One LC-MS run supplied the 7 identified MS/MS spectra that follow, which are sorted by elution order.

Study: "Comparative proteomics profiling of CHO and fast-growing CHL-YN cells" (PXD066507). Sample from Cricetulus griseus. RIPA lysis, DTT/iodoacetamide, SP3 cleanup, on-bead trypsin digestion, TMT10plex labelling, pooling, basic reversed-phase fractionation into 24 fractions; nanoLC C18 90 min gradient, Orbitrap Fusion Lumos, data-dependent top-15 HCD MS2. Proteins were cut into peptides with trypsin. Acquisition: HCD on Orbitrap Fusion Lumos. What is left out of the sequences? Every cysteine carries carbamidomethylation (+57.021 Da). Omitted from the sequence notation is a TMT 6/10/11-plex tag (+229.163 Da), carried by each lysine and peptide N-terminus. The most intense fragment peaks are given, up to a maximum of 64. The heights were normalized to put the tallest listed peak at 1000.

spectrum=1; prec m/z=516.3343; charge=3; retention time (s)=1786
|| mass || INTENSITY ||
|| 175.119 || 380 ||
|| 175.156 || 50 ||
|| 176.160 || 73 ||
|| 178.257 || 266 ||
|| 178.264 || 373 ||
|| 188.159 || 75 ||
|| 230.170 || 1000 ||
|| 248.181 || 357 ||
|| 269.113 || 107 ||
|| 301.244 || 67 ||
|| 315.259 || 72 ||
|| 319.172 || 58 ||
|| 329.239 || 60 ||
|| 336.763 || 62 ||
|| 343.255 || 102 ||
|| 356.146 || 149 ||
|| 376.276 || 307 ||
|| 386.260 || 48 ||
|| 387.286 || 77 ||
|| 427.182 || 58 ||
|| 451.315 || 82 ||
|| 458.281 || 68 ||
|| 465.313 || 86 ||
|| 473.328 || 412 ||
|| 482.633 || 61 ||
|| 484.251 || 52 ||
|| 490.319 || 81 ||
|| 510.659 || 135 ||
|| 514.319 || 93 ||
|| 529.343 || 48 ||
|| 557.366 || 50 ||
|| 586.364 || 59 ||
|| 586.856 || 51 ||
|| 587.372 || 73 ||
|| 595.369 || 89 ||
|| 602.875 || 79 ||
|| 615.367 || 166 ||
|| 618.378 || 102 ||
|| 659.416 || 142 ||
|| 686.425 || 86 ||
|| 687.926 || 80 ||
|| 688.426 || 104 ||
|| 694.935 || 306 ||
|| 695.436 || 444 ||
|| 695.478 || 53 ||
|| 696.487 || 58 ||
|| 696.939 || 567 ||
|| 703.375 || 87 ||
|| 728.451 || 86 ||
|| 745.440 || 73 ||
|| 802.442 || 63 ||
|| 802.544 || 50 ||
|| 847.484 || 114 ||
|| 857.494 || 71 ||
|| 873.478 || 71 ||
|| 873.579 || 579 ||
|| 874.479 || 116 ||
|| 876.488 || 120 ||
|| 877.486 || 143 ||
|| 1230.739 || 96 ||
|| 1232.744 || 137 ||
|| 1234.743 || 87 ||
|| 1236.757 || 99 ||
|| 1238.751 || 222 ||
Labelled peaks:
230.17	tag ion
315.26	a1
343.26	b1
376.28	y1
465.31	b4^2
490.32	y2
510.66	precursor-NH3^3
529.34	b5^2
586.36	b6^2
602.88	y6^2
618.38	y3
847.48	y5
Top candidate: LKTQQNK - fairly confident, 90%
Precursor error: -0.0 ppm

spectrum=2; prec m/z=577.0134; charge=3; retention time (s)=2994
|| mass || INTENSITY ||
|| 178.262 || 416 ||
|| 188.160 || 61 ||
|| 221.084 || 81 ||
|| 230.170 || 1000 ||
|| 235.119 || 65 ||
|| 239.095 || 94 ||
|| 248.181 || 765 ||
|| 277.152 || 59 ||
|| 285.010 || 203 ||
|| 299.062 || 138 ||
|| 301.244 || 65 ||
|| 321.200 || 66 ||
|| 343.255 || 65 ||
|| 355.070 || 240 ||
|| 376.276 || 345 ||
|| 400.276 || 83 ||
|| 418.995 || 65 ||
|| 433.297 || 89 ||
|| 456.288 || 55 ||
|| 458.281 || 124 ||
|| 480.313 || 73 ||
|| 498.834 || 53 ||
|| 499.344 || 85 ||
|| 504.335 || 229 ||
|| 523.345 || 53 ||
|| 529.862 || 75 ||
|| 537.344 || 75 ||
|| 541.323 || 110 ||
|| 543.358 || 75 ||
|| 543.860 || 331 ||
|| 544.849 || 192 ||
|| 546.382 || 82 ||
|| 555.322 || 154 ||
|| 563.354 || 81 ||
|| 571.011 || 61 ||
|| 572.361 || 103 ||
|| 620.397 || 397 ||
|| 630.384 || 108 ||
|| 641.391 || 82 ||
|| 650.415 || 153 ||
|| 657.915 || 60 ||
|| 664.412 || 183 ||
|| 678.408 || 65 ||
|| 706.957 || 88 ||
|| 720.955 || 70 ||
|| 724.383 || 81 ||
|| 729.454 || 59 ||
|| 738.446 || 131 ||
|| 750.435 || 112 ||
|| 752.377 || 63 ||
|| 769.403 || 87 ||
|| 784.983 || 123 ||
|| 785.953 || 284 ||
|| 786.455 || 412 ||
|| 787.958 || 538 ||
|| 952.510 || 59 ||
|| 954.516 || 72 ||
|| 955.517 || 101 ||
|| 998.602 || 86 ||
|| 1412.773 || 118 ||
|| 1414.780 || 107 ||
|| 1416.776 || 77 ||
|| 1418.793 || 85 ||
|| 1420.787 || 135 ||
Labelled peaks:
230.17	tag ion
376.28	y1
523.35	y2
555.32	b7^2
571.01	precursor-H2O^3
620.40	y3
678.41	y8^2
724.38	a6
752.38	b6
Top candidate: GSSSGFKPFK - fairly confident, 90%
Precursor error: +0.3 ppm
Probable co-eluting peptide: GLVMVKPGSIQPHQK (4+, m/z 577.36): b2 400.28, b3 499.34, y2 504.34, b4 630.38, y3 641.39, b5 729.45, y4 738.45

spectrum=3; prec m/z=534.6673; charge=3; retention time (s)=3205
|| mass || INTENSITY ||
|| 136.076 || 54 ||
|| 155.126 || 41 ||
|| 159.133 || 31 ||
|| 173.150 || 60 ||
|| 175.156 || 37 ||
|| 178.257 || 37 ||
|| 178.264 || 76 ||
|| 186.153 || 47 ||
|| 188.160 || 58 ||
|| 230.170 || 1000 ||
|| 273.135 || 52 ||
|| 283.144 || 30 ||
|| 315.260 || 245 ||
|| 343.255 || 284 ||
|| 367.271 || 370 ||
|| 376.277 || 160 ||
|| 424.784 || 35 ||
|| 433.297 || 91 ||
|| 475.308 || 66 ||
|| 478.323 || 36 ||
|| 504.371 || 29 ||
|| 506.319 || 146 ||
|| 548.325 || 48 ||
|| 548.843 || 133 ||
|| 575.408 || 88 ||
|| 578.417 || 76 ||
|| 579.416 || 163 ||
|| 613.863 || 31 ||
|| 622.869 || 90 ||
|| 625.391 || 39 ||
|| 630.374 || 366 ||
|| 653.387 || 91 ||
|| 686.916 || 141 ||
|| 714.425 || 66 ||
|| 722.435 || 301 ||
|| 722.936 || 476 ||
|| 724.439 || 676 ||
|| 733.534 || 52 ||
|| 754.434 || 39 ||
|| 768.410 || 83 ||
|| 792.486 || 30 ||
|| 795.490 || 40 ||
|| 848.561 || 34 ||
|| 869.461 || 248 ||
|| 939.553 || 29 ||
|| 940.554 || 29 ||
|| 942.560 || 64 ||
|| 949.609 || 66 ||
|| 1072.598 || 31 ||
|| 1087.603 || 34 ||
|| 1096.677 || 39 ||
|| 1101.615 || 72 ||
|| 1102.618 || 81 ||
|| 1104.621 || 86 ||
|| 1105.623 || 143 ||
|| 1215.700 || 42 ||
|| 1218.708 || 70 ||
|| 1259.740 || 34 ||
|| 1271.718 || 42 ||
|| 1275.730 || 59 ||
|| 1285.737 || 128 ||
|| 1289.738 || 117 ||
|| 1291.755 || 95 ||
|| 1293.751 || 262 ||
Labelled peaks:
136.08	immonium Y
230.17	tag ion
315.26	a1
343.26	b1
367.27	y2^2
376.28	y1
424.78	y3^2
475.31	y4^2
478.32	a2
506.32	b2
548.84	y5^2
613.86	b6^2
625.39	a3
630.37	y6^2
653.39	b3
733.53	y2
754.43	b4
848.56	y3
869.46	b5
949.61	y4
1096.68	y5
1259.74	y6
Top candidate: IYFTDKK - confident, 99%
Precursor error: +0.2 ppm

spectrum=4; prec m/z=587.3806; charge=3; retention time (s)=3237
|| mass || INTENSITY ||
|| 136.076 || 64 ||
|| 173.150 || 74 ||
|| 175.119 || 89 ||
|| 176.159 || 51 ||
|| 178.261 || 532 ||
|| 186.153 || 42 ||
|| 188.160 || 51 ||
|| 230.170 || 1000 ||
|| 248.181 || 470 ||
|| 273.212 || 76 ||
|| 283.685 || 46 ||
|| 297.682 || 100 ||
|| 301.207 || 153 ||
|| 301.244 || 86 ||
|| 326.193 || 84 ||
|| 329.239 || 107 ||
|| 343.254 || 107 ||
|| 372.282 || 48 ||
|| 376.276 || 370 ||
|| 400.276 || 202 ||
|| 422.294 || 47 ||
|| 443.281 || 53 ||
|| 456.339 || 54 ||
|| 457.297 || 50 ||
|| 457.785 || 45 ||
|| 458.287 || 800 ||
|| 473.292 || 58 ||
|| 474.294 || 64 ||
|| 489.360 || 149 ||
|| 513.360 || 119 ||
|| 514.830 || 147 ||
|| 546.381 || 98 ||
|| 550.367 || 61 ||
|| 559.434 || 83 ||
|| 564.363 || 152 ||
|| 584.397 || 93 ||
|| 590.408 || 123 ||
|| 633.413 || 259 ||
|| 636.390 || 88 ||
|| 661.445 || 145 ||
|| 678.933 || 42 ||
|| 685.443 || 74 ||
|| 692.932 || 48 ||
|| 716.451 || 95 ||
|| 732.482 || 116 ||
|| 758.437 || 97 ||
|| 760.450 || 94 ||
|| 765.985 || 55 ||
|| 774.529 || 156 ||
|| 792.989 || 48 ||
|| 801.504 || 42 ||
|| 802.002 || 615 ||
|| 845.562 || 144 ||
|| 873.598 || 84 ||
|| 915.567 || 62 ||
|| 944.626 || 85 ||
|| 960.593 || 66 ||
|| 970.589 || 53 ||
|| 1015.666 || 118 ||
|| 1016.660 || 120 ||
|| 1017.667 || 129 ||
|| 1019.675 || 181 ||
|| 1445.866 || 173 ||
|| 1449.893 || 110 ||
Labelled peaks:
230.17	tag ion
301.24	a1
329.24	b1
376.28	y1
443.28	b2
458.29	b4^2
489.36	y2
514.83	b5^2
546.38	y3
564.36	b6^2
633.41	y4
636.39	b8^2
692.93	b9^2
716.45	y9^2
732.48	y5
845.56	y6
915.57	b4
960.59	y7
Top candidate: VNKDIVSGLK - confident, 99%
Precursor error: +1.3 ppm
Source protein: Rho GDP-dissociation inhibitor 2-like protein (H671_8g19448, A0A061I239)
Probable co-eluting peptide: AVIATLK (2+, m/z 587.40): b2 400.28, b3 513.36, b4 584.40, y3 590.41, y4 661.45, b5 685.44, y5 774.53, y6 873.60

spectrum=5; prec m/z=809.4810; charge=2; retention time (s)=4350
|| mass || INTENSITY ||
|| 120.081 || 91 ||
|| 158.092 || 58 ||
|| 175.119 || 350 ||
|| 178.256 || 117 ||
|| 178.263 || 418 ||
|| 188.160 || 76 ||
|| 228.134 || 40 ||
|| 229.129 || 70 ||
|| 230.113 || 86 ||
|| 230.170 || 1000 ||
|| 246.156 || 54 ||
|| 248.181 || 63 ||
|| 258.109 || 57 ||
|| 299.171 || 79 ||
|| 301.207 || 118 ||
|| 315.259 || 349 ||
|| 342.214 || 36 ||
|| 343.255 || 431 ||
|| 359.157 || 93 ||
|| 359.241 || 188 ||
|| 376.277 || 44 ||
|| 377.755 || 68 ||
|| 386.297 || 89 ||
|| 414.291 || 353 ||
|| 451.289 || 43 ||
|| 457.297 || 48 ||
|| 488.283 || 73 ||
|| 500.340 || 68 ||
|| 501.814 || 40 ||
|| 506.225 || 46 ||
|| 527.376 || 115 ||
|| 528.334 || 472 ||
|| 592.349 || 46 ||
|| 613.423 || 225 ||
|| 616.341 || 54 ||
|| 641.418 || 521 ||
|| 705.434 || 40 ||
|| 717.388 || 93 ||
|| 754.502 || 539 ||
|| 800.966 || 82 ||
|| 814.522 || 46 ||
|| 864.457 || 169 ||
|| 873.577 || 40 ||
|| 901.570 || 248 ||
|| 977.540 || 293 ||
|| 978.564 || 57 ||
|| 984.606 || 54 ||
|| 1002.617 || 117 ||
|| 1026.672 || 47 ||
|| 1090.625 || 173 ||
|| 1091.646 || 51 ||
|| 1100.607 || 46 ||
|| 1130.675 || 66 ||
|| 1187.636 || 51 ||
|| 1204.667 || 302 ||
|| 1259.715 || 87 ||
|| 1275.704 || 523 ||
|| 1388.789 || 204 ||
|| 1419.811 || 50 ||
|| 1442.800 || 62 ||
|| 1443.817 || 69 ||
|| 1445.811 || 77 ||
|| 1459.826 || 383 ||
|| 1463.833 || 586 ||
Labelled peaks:
120.08	immonium F
158.09	y1-NH3
175.12	y1
228.13	int(NI)
229.13	y2-NH3
230.11	int(TQ)
230.17	tag ion
246.16	y2
258.11	int(QE)
299.17	int(ANI)
315.26	a1
342.21	y3-NH3
343.26	b1
359.16	int(TQE)
359.24	y3
386.30	a2
414.29	b2
488.28	y4
500.34	a3
506.23	int(FTQE)
528.33	b3
613.42	a4
616.34	y5
641.42	b4
717.39	y6
754.50	b5
800.97	precursor-NH3^2
864.46	y7
873.58	a6
901.57	b6
977.54	y8
984.61	b7-H2O
1002.62	b7
1090.63	y9
1130.68	b8
1187.64	y10-NH3
1204.67	y10
1259.72	b9
1275.70	y11
Top candidate: LANILFTQELAR - confident, 99%
Precursor error: +1.3 ppm
Probable co-eluting peptide: ALLLSSVLSEK (2+, m/z 809.52): y1 376.28, b3 527.38, y3 592.35, y4 705.43, b6 814.52, y7 978.56, b8 1026.67, y8 1091.65

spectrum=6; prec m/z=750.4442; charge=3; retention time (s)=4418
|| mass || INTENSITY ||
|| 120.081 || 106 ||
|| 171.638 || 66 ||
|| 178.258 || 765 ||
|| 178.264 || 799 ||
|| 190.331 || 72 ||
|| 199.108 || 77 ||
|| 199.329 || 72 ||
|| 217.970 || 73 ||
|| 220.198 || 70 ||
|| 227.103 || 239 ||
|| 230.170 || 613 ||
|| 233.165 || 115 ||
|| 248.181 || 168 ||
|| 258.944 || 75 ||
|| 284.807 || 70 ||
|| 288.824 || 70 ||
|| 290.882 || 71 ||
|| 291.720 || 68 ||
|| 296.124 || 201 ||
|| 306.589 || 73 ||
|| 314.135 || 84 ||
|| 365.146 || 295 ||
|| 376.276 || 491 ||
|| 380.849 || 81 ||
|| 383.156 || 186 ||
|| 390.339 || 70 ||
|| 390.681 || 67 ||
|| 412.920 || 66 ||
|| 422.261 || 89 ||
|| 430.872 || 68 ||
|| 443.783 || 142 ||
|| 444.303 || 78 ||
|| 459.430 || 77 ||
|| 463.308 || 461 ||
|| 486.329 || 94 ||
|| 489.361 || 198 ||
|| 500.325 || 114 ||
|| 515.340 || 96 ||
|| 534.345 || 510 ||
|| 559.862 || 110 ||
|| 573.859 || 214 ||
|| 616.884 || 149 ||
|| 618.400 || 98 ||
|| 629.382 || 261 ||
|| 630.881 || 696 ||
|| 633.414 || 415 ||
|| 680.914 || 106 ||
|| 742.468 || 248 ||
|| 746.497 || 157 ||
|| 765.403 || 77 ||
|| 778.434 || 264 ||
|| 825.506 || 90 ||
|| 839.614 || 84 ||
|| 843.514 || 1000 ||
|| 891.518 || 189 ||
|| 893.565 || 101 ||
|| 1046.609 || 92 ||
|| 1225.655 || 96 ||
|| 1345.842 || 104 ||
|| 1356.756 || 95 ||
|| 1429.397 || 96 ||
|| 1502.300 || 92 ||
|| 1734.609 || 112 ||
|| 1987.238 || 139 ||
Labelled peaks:
120.08	immonium F
230.17	tag ion
296.12	int(PES-H2O)
314.14	int(PES)
376.28	y1
444.30	b2
463.31	y2
515.34	b3
534.35	y3
629.38	b4
633.41	y4
742.47	b5
746.50	y5
825.51	b6-H2O
843.51	b6
893.57	y6
1225.66	b10-H2O
1356.76	b11
Top candidate: TLANLTPESSLFIVASK - confident, 99%
Precursor error: +1.0 ppm

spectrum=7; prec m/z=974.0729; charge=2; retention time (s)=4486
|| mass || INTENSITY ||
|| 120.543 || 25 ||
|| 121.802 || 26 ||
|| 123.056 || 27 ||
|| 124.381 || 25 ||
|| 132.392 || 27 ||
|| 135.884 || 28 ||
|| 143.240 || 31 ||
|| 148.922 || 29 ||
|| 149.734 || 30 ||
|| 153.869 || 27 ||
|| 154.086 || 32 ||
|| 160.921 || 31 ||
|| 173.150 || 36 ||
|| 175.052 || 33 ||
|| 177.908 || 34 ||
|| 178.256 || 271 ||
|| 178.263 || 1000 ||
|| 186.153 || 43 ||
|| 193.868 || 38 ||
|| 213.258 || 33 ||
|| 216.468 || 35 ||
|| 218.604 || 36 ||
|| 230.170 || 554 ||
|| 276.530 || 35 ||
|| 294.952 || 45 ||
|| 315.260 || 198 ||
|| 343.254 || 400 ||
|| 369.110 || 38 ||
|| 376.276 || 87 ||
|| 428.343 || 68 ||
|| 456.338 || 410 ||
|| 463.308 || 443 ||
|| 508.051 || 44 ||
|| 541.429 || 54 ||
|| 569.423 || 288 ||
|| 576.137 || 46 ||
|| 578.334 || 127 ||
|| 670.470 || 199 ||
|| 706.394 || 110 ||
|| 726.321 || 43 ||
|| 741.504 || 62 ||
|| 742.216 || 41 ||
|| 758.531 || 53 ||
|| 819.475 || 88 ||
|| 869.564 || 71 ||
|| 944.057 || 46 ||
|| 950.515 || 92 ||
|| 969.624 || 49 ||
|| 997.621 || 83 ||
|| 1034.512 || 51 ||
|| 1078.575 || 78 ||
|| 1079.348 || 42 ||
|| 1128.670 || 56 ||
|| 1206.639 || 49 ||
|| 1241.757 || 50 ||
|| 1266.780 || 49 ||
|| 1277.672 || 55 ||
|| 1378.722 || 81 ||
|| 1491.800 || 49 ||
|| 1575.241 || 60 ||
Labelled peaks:
230.17	tag ion
315.26	a1
343.25	b1
376.28	y1
428.34	a2
456.34	b2
463.31	y2
541.43	a3
569.42	b3
578.33	y3
670.47	b4
706.39	y4
741.50	b5
819.48	y5
869.56	b6
950.52	y6
969.62	a7
997.62	b7
1078.58	y7
1128.67	b8
1206.64	y8
1241.76	b9
1277.67	y9
1378.72	y10
1491.80	y11
Top candidate: LLLTAQQMLQDSK - confident, 99%
Precursor error: +1.9 ppm